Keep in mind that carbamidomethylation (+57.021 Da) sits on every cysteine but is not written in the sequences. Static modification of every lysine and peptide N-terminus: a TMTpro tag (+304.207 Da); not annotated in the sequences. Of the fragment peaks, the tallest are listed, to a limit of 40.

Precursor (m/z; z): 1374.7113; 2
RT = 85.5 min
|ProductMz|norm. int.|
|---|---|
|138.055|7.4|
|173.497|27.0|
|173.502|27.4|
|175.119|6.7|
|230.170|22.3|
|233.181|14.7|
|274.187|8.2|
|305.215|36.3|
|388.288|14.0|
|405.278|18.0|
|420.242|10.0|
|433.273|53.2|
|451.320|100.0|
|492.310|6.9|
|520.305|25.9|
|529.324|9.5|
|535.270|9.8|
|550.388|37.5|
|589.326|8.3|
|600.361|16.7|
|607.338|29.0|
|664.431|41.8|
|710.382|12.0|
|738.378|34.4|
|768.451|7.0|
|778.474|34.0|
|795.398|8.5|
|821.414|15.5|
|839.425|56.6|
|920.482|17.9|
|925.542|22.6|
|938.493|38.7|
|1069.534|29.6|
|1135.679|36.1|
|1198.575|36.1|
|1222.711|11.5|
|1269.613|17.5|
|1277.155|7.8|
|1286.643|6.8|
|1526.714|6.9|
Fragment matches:
mz,ion
451.32,y1 +K
550.39,y2 +V
664.43,y3 +N
778.47,y4 +N
925.54,y5 +F
1135.68,y7 +PL
1222.71,y8 +S
433.27,b1 +Q
520.31,b2 +S
607.34,b3 +S
738.38,b4 +M
839.43,b5 +T
938.49,b6 +V
1069.53,b7 +M
1198.58,b8 +E
1269.61,b9 +A
1526.71,b11 +QE
589.33,b3-H2O
821.41,b5-H2O
920.48,b6-H2O
405.28,a1
492.31,a2
710.38,a4
305.22,tag ion
Interpretation: QSSMTVMEAQESPLFNNVK
Match probability: 99%
Other contenders: none close
Molecular formula: C106[13C]14H196N26[15N]4O38S2; Theoretical neutral mass: 2747.4119 Da; Mass error: -1.4 ppm; Share of listed intensity explained: 78%; Bonds covered: 16 of 18; Neutral mass: 2747.408 Da; Order taken from the database: Q10-E11, P13-L14

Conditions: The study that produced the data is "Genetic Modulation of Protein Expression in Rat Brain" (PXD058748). The origin of the sample is Rattus norvegicus. Recorded for this sample: material: whole brain. Digestion enzyme: trypsin. The instrument in this experiment was Orbitrap Fusion; ions were fragmented by HCD.